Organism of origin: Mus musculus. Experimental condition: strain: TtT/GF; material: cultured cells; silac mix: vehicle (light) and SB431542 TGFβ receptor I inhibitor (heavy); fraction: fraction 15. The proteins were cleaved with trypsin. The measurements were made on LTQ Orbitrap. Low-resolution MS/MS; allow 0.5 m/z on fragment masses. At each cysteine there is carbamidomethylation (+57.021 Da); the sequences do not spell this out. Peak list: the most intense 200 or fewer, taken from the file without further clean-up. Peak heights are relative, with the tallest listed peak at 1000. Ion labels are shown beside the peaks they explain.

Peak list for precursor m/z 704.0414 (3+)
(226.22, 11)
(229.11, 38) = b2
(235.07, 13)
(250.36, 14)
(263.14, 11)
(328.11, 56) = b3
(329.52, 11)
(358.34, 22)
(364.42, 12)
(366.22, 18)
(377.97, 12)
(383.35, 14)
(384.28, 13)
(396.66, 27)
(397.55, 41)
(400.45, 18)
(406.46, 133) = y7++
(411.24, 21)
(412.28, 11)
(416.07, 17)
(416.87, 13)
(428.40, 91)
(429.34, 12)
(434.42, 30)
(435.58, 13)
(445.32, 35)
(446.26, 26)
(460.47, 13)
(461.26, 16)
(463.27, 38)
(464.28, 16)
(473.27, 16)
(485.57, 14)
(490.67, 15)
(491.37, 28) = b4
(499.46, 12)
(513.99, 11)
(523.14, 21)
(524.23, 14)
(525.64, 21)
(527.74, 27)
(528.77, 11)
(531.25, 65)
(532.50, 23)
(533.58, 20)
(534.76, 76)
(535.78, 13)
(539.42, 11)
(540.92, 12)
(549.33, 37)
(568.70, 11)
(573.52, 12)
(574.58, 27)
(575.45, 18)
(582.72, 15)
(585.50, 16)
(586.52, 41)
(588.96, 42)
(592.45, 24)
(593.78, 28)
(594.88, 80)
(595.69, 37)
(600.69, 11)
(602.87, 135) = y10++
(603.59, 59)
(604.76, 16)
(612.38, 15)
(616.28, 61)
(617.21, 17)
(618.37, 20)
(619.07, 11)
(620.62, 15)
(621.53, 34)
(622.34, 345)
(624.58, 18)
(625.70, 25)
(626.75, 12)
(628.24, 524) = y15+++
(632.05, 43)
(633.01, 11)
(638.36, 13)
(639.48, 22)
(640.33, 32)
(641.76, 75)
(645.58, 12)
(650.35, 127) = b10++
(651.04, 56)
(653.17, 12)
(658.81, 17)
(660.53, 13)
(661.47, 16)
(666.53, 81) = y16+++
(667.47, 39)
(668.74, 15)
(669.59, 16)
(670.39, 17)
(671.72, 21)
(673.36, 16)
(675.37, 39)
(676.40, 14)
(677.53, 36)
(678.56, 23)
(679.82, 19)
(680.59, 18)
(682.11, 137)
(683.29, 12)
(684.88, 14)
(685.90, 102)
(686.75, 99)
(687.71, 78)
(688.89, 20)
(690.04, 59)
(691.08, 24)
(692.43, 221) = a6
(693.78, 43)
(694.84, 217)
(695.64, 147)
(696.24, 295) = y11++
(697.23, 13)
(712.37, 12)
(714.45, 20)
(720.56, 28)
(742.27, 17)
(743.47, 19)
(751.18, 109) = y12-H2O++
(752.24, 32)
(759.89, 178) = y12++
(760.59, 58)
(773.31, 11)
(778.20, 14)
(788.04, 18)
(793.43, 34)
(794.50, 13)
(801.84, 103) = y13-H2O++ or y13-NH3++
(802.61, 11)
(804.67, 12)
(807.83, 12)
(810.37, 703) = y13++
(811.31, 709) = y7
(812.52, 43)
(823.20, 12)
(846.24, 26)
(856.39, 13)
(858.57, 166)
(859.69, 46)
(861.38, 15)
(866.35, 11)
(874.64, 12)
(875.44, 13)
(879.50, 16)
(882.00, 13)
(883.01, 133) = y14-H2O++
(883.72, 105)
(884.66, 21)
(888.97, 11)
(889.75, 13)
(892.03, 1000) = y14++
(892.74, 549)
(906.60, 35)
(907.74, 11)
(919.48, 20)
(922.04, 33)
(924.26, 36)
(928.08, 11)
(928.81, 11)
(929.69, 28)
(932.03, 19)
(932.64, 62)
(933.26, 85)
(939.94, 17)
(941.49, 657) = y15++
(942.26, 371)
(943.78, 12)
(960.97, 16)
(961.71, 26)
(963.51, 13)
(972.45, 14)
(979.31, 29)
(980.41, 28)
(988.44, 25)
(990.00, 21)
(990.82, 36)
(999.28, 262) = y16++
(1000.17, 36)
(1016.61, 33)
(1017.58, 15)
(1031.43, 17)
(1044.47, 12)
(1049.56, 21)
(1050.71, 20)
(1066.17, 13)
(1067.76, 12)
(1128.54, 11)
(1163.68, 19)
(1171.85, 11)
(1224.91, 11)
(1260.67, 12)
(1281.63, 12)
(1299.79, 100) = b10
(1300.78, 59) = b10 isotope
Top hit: LDVYTQWHQQPQTTK[Label:13C(6)]PK[Label:13C(6)] 99%
Modified residues: a heavy SILAC label on K15 and a heavy SILAC label on K17
Formula: C83[13C]12H144N26O28
Monoisotopic mass: 2109.1046 Da
Error: -1.1 ppm
Protein match: Palladin (Palld, Q9ET54)
Taxon: Mus musculus
Observed mass: 2109.102 Da